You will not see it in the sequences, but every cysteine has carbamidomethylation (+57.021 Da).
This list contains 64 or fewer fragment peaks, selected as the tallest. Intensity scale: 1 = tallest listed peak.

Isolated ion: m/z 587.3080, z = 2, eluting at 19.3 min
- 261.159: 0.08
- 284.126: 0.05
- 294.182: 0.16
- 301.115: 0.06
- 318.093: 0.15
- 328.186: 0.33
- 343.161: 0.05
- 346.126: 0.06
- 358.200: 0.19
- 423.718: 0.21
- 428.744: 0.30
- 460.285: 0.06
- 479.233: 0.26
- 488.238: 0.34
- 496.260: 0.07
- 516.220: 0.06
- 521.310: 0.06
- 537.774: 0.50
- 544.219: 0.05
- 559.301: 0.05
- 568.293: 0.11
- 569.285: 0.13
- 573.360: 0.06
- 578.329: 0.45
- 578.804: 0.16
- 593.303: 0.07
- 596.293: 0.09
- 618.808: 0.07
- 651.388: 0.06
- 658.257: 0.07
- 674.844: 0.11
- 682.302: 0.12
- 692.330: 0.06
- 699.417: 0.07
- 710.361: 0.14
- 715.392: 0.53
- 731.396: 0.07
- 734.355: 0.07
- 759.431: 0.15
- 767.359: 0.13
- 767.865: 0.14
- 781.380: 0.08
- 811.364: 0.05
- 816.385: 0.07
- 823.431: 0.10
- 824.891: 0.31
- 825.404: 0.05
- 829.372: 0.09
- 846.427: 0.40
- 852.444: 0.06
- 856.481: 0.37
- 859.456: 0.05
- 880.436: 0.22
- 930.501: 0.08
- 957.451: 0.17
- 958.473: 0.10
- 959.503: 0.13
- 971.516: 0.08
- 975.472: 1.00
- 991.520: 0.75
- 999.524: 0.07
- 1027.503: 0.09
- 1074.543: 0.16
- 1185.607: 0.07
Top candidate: VVEMHGNLFK (99%)
Mods: none | Formula: C53H84N14O14S | Calculated monoisotopic mass: 1172.6012 Da | Precursor mass error: +0.2 ppm | Share of listed intensity explained: 54% | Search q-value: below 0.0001 | From protein: NAD-dependent protein deacylase (cobB, Q1D737) | Position in protein: 110-119 | Precursor neutral mass: 1172.601 Da
Identified fragments: y2 294.182; y4 521.310; y5 578.329; y6 715.392; y6++ 358.200; y7 846.427; y7++ 423.718; y8 975.472; y8++ 488.238; y9 1074.543; y9++ 537.774; b3 328.186; b5 596.293; b7 767.359; b8 880.436; b9 1027.503; y8-H2O 957.451; y8-H2O++ 479.233; a5 568.293; a8 852.444; prec-NH3++ 578.804; internal-LF 261.159
Probably co-isolated: INDAYGHPAGDYVLTR [z=3] - b3 343.161; y5 651.388; y7 823.431; y9 991.520; y11 1185.607

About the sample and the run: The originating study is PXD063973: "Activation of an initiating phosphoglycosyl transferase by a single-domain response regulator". Organism: Myxococcus xanthus DK 1622. Sample details: strain: DK1622 background; material: cells. Cleaved with trypsin. The fragmentation method was HCD, and the measurements were made on Orbitrap Exploris 480.